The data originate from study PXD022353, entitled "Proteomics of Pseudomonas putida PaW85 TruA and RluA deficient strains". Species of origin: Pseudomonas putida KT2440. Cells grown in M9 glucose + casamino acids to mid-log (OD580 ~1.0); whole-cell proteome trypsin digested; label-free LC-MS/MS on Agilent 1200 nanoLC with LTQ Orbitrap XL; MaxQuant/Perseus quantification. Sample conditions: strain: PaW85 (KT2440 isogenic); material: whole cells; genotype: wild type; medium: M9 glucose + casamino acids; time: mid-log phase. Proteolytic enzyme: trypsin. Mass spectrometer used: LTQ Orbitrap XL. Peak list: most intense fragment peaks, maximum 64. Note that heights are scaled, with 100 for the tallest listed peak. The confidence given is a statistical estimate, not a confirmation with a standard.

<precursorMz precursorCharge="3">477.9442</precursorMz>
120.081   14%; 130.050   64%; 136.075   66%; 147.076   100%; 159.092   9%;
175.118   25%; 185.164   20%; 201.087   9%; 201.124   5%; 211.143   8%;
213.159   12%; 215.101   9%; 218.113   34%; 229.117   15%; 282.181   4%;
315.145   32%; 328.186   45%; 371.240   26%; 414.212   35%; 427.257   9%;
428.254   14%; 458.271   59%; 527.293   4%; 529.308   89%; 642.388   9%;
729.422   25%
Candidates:
1. VDLVIYSLASPVR, probability 0.99
Precursor mass error: -1.8 ppm
Cleavages seen: 9 of 12
From protein: Enoyl-[acyl-carrier-protein] reductase [NADH] (fabV, Q88E33)
Protein positions: 134-146
Protein's organism: Pseudomonas putida
Order not fixed by the main ion series: V1-D2, I5-Y6, P11-V12
What each peak is: y1 (175.12), y3 (371.24), y4 (458.27), y5 (529.31), y6 (642.39), y7 (729.42), b2 (215.10), b3 (328.19), b4 (427.26), internal-LV-28 (185.16), internal-SL (201.12), internal-LV (213.16), internal-DL (229.12), immonium Y (136.08)